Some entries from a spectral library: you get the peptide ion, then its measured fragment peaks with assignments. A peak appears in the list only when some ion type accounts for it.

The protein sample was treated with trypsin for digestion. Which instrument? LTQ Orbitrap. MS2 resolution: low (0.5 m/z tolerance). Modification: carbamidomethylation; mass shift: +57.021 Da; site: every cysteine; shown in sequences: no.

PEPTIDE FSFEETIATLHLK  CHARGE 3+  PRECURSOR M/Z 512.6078
207.2	7	a2
235.2	12	b2
397.4	5	y3
611.4	8	y5
651.8	100	y11 2+
682.6	9	y6
695.2	29	y12 2+ or b12 2+
854.4	5	b7
Estimated probability: 0.99